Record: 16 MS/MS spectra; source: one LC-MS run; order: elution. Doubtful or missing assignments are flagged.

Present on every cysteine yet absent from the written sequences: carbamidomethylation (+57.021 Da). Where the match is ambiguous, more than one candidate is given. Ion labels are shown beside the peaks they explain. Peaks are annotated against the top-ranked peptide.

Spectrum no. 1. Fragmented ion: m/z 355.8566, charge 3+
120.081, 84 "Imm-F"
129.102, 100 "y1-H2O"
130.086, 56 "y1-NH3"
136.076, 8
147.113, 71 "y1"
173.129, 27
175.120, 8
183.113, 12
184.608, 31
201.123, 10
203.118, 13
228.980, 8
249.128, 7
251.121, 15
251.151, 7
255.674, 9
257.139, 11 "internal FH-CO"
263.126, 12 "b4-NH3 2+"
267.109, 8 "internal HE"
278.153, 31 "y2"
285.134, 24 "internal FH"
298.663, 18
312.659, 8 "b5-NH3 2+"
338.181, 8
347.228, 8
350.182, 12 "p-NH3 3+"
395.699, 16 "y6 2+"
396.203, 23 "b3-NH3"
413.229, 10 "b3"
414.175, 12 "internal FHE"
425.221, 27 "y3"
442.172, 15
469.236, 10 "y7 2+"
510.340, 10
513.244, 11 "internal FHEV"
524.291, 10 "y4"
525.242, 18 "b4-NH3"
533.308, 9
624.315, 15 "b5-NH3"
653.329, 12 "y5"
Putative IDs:
  KFHEVFMK | 0.99
Modifications: none
Explained intensity: 72%
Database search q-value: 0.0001
Residues the ladder does not order: none

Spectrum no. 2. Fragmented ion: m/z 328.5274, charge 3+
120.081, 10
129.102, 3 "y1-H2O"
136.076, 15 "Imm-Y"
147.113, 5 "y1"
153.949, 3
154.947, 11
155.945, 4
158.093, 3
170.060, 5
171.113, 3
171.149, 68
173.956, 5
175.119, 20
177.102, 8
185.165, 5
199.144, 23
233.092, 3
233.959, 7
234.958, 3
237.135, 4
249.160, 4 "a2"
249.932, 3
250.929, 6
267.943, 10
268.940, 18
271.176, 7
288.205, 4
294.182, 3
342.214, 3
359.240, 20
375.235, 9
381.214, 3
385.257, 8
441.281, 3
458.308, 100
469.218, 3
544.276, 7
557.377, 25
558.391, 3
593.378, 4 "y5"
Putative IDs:
  LYNPIVHK | 0.60

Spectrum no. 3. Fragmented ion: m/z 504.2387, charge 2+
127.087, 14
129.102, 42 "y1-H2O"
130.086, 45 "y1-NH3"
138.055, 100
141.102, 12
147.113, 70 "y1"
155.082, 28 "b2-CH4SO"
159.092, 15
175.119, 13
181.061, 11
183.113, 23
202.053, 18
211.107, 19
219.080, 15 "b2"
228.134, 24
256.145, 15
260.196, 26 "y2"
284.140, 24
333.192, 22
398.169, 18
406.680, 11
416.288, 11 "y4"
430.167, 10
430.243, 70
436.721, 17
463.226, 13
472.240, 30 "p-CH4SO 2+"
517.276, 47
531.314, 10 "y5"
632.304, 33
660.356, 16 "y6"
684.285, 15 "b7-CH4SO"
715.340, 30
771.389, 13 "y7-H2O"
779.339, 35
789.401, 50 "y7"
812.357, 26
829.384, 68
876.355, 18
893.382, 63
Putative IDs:
  AM(ox)EEDGVLK | 0.99
Modifications: oxidation on M2
Explained intensity: 33%
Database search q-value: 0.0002
Residues the ladder does not order: A1-M2, G6-V7

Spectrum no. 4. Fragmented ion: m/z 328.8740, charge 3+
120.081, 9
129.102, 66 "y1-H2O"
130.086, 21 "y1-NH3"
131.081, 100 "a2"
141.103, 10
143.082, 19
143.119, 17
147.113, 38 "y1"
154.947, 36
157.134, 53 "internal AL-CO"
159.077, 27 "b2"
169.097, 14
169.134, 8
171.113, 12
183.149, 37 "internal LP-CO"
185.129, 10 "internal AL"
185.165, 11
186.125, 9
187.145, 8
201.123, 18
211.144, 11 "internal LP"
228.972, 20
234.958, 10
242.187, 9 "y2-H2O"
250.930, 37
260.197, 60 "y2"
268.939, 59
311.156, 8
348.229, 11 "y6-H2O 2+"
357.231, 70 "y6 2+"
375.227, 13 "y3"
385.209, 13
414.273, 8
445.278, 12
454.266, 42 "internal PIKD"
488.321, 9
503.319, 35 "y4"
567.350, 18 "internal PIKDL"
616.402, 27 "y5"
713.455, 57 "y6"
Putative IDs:
  SALPIKDLK | 0.99
Modifications: none
Explained intensity: 67%
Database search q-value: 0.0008
Residues the ladder does not order: S1-A2

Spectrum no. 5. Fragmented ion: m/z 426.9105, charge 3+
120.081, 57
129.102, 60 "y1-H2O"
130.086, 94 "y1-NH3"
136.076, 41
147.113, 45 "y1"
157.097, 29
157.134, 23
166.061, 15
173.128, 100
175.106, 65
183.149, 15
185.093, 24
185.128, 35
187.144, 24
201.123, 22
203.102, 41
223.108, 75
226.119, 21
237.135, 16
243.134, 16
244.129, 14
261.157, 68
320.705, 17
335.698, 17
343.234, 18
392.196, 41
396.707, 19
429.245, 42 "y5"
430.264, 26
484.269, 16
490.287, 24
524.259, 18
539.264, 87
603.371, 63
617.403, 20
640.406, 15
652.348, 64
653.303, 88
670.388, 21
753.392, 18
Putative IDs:
  AHTVGITGIPGAGK | 0.60

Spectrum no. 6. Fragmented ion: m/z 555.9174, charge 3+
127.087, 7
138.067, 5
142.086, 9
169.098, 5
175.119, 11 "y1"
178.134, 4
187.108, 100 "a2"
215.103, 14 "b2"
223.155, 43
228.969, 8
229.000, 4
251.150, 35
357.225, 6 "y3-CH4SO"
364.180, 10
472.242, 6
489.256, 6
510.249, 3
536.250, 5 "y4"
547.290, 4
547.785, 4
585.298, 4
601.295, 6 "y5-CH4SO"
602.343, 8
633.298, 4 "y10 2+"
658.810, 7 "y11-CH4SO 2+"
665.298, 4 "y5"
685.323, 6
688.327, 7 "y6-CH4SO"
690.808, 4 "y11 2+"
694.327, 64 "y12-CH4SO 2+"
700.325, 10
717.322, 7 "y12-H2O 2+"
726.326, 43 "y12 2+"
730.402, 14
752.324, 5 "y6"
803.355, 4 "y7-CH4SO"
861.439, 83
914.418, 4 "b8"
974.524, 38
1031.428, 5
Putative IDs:
  DVADRLEDSEDM(ox)VR | 0.99
Modifications: oxidation on M12
Explained intensity: 48%
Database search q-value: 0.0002
Residues the ladder does not order: D1-V2, R5-D8, D11-V13

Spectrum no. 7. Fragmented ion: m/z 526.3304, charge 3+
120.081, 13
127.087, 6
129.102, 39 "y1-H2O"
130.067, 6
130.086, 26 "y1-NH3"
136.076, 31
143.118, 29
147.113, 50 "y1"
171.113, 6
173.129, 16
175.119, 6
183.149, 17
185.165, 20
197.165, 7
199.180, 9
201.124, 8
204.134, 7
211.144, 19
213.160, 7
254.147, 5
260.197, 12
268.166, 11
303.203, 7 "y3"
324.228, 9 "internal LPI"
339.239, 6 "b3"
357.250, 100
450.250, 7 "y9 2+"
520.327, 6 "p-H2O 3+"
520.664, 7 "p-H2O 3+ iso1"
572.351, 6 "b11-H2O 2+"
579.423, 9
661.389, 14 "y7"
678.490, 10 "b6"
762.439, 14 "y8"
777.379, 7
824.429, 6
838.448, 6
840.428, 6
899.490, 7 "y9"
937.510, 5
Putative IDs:
  KLPILIHTGTSIGVK | 0.90
Modifications: none
Explained intensity: 35%
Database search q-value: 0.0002
Residues the ladder does not order: K1-P3, G9-I12, G13-V14

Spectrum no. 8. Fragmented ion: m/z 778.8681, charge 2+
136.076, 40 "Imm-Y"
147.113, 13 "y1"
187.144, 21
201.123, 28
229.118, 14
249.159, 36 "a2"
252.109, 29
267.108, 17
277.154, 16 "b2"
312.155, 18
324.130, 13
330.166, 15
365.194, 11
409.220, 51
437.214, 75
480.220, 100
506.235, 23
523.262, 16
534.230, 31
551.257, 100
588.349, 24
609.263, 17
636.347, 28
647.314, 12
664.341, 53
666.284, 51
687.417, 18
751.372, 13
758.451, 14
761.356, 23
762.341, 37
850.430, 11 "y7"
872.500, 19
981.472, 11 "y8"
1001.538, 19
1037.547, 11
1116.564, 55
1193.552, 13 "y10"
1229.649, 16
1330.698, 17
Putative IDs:
  LYSPDMSTEWTVK | 0.90
Modifications: none
Explained intensity: 13%
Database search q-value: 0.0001
Residues the ladder does not order: L1-Y2, P4-D5, S7-V12

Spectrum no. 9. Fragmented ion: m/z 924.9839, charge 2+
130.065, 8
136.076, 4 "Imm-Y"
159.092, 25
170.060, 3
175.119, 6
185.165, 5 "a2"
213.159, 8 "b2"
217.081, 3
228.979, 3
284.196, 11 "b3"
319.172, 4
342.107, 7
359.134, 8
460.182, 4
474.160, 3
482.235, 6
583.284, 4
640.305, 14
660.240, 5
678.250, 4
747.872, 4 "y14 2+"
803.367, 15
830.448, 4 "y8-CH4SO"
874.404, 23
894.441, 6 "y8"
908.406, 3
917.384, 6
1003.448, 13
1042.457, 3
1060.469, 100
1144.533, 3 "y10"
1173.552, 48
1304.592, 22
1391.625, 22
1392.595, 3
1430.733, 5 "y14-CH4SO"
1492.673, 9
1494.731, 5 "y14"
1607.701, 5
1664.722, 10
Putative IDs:
  VIAAPGPVSYPMIASTM(ox)K | 0.75
  VIAAPGPVSYPM(ox)IASTMK | 0.15
The site of the modification is ambiguous.
Another precursor seems to contribute: WGDTSMIGEAYGTYGSR (2+), giving 175.119 is y1; 319.172 is y3; 359.134 is b3; 460.182 is b4; 482.235 is y4; 583.284 is y5; 640.305 is y6; 678.250 is b6; 803.367 is y7; 874.404 is y8; 1003.448 is y9; 1060.469 is y10; 1173.552 is y11; 1304.592 is y12; 1391.625 is y13; 1492.673 is y14; 1607.701 is y15; 1664.722 is y16

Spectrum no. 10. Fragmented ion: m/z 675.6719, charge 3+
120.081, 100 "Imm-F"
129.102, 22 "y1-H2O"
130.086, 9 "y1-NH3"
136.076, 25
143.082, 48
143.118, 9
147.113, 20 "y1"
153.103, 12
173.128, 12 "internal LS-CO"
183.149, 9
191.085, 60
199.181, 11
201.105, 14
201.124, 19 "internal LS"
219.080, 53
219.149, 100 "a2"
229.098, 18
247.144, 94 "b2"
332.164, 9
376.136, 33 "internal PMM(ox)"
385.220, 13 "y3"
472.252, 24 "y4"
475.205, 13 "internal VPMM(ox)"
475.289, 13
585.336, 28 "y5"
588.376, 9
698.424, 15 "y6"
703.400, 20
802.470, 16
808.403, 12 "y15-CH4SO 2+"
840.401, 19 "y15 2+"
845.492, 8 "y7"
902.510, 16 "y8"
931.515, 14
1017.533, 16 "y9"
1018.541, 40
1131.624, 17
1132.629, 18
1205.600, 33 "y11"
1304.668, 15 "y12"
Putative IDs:
  VFVPMM(ox)VGMDGFILSHTK | 0.55
  VFVPM(ox)MVGMDGFILSHTK | 0.45
The site of the modification is ambiguous.

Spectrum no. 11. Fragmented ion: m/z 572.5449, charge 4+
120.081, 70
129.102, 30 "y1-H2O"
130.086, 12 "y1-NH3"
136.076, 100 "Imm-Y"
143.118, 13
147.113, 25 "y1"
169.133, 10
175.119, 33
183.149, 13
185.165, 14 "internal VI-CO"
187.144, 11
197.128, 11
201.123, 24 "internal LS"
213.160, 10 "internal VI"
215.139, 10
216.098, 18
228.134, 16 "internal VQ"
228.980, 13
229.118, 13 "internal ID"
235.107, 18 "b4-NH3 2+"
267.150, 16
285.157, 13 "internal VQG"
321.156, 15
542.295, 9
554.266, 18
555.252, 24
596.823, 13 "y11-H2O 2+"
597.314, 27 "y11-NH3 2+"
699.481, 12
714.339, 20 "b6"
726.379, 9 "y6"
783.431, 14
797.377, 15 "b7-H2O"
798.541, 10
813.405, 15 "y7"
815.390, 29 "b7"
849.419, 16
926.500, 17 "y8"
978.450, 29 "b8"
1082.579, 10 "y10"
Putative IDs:
  DDRVIDTYVQGVLSHVDVEK | 0.90
Modifications: none
Explained intensity: 58%
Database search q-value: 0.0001
Residues the ladder does not order: D1-D6, V9-Q10, G11-V12, H15-E19

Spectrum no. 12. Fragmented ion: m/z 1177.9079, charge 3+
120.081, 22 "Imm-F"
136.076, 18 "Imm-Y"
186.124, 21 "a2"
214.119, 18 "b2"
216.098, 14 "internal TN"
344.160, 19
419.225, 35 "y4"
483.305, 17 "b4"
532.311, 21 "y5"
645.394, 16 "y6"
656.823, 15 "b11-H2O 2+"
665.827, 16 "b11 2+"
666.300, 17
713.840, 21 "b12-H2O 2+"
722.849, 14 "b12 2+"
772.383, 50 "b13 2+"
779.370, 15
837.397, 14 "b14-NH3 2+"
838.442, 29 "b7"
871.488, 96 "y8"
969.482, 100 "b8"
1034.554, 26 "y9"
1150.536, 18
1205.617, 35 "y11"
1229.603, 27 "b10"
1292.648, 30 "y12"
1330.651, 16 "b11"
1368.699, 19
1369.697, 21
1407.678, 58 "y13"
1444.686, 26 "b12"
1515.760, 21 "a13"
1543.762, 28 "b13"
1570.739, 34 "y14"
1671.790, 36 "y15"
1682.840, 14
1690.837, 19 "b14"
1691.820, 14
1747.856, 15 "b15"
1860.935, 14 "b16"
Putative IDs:
  NVIRPEEMPYTNVFGITYDSGNYPELLNSAK | 0.99
Modifications: none
Explained intensity: 87%
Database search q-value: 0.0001
Residues the ladder does not order: N1-V2, I3-R4, P5-E7, P9-Y10, G21-N22, P24-E25, N28-K31

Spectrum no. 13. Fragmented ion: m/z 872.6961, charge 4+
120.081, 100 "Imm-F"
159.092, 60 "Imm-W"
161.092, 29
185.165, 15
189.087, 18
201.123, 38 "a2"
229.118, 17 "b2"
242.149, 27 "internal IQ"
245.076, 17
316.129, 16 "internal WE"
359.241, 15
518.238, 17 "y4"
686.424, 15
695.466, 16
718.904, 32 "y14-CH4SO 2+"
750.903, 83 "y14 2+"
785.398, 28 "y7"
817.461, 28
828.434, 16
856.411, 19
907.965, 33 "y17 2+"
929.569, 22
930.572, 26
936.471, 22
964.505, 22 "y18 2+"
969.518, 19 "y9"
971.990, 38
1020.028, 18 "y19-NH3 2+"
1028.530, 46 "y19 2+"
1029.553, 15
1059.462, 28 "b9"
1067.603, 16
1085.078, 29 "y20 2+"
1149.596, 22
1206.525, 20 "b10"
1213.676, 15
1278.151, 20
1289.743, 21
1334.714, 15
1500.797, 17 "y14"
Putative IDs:
  EVWETDLGEFLIQLANEPPSHIIAPAVHM(ox)SK | 0.90
Modifications: oxidation on M29
Explained intensity: 61%
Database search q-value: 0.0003
Residues the ladder does not order: E1-V2, W3-E9, A15-E17, P18-I22, I23-A24, P25-V27, H28-K31

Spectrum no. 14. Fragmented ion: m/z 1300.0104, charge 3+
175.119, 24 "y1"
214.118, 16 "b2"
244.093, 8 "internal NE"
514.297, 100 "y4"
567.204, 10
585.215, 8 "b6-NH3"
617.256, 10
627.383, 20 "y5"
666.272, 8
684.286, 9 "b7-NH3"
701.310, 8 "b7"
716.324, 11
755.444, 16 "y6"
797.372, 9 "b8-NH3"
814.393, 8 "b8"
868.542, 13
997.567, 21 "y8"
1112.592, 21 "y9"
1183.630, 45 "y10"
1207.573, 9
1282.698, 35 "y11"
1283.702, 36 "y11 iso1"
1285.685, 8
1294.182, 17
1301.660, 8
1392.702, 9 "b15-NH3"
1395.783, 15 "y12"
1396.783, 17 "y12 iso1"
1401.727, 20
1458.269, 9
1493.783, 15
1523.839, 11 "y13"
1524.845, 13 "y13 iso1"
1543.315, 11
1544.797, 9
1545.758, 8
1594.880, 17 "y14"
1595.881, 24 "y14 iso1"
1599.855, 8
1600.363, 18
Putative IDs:
  VNEDGSVIVAIGGTPHGQGTETAIAQLVADELQIPIER | 0.90
Modifications: none
Explained intensity: 72%
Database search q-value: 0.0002
Residues the ladder does not order: V1-N2, E3-V7, V9-I24, E31-L32, P35-E37

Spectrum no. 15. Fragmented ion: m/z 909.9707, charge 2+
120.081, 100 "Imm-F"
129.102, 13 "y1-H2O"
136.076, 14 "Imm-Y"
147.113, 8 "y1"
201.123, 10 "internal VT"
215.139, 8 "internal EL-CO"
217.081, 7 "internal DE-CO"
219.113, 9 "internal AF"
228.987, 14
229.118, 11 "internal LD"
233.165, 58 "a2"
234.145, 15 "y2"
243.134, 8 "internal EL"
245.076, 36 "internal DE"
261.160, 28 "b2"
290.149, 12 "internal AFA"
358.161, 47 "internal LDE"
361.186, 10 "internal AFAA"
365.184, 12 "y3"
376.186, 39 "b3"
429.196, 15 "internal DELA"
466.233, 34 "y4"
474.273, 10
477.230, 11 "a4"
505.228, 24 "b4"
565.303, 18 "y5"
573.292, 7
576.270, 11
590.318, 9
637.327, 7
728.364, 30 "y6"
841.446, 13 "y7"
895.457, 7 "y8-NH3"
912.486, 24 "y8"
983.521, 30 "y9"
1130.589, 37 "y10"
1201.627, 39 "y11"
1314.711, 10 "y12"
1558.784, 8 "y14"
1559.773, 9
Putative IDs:
  FLDELAFAAIYVTMSK | 0.99
Modifications: none
Explained intensity: 92%
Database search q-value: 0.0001
Residues the ladder does not order: F1-L2

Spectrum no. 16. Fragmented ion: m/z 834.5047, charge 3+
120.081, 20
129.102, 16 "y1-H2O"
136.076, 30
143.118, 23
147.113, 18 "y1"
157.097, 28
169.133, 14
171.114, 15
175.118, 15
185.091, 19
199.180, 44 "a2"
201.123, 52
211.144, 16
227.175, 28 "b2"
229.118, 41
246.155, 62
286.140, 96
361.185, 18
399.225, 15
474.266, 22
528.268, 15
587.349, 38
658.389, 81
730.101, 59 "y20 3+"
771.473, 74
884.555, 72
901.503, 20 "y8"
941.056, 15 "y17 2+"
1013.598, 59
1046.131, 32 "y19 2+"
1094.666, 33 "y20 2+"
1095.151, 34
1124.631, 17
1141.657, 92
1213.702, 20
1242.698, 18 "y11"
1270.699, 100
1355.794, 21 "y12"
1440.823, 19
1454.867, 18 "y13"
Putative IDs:
  LLSPPLIEAIVLDILEDGRVVVK | 0.90
Modifications: none
Explained intensity: 23%
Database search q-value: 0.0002
Residues the ladder does not order: P5-L6, I7-I10, D13-L15, E16-V22

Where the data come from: Recorded for this sample: organism: Metallosphaera javensis; material: whole cells; treatment: none (host monoculture). Proteins were proteolysed with trypsin. Acquisition details: instrument Orbitrap Exploris 480, fragmentation HCD.